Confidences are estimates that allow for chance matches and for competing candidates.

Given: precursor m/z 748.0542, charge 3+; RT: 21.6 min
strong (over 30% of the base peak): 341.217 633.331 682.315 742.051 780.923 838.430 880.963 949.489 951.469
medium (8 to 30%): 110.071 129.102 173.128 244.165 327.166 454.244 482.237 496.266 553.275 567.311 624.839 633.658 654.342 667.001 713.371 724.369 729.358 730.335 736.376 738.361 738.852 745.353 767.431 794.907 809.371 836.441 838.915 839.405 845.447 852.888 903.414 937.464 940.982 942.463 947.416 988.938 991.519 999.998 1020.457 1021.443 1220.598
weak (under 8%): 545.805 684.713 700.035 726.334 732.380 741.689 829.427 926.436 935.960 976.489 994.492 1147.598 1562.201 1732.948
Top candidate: GSSLHAEPSKTGVSHLSPEPPK
Estimated confidence: confident, 99%
Calculated monoisotopic mass: 2241.1390 Da; Neutral mass: 2241.141 Da; Order taken from the database: G1-S2, S3-L4, P8-K10, S14-H15, P18-E19, P21-K22
Annotation:
m/z 951.47: b19²⁺
m/z 341.22: y3
m/z 742.05: parent-H2O³⁺
m/z 780.92: y15²⁺
m/z 682.32: b7
m/z 838.43: b17²⁺
m/z 949.49: y18²⁺
m/z 880.96: y17²⁺
m/z 738.36: b15²⁺
m/z 553.28: b6
m/z 654.34: y6
m/z 794.91: b16²⁺
m/z 482.24: b5
m/z 244.17: y2
m/z 845.45: y16²⁺
m/z 129.10: y1-H2O
m/z 942.46: b19-H2O²⁺
m/z 454.24: a5
m/z 729.36: b15-H2O²⁺
m/z 991.52: y9
m/z 567.31: y5
m/z 767.43: y7
m/z 1000.00: b20²⁺
m/z 624.84: y12²⁺
m/z 496.27: y9²⁺
m/z 836.44: y16-H2O²⁺
m/z 110.07: imm H
m/z 327.17: b4-H2O
m/z 940.98: y18-NH3²⁺
m/z 976.49: b10-H2O
m/z 700.04: y20³⁺
m/z 1147.60: y11
m/z 545.81: y10²⁺
m/z 829.43: b17-H2O²⁺
m/z 994.49: b10

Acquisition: Fragmentation: HCD. Sample: chemically synthesised peptides.